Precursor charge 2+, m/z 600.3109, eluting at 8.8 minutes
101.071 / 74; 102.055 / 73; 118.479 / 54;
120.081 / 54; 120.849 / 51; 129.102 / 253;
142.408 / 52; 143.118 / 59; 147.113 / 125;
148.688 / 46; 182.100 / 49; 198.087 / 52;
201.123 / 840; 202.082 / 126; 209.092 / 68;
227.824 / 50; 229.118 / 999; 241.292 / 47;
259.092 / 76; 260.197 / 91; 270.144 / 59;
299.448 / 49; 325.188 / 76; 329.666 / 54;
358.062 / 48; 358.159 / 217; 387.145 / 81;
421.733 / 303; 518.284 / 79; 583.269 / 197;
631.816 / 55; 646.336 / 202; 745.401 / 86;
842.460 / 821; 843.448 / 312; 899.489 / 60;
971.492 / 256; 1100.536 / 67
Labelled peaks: 101.071 -> immonium Q, 102.055 -> immonium E, 129.102 -> y1-H2O, 147.113 -> y1, 201.123 -> a2, 229.118 -> b2, 259.092 -> int(EE), 260.197 -> y2, 325.188 -> int(PVQ), 358.159 -> b3, 421.733 -> y7²⁺, 518.284 -> y4, 583.269 -> int(PVQEE), 646.336 -> y5, 745.401 -> y6, 842.460 -> y7, 971.492 -> y8, 1100.536 -> y9
Top candidate: VEEPVQEEIK (near certain, 99%)
Molecular formula: C52H86N12O20
Monoisotopic mass: 1198.6081 Da
Error: -0.7 ppm
Share of listed intensity explained: 77%
Bonds covered: 8 of 9
Source protein: Uncharacterized abhydrolase domain-containing protein DDB_G0269086 (DDB_G0269086, Q55EQ3)
Protein's organism: Dictyostelium discoideum
Residues whose order the peaks leave open: none

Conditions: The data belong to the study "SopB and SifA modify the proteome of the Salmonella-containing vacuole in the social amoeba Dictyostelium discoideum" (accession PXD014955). Species listed for the study: Dictyostelium discoideum and Salmonella enterica subsp. enterica serovar Typhimurium str. 14028S. Cleaved with trypsin. Fragmentation: HCD; instrument: Q Exactive.